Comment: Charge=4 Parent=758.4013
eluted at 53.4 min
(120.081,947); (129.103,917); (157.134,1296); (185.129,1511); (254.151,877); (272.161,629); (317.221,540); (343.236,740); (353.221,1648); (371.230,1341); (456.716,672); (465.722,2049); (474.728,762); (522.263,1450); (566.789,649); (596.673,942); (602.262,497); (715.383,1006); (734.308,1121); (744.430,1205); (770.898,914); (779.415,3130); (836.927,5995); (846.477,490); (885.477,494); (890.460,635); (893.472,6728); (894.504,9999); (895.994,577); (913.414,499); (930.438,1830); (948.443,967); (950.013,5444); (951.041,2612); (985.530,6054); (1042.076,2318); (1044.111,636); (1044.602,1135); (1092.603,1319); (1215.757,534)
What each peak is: 744.430 y5, 715.383 y11^2, 779.415 y12^2 +Q, 836.927 y13^2 +D, 893.472 y14^2 +L, 950.013 y15^2 +L, 985.530 y16^2 +A, 1042.076 y17^2 +L, 1092.603 y18^2 +T, 734.308 b7, 948.443 b9 +LT, 770.898 y12-NH3^2, 602.262 b6-NH3, 930.438 b9-H2O, 157.134 internal LA-CO, 185.129 internal LA, 120.081 F immonium
Best hit: QASFNADLTLALLDQSQELLDYLHRR, probability 90%
Precursor mass error: +6.3 ppm
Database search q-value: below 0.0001
Organism: Nitratidesulfovibrio vulgaris

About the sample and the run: The study covers Nitratidesulfovibrio vulgaris str. Hildenborough and Methanococcus maripaludis S2. Conditions of this sample: material: whole cells; medium: CCMA medium, anaerobic, 37 °C; time: stationary phase. The protease here was trypsin. Instrument: Orbitrap Exploris 480, HCD.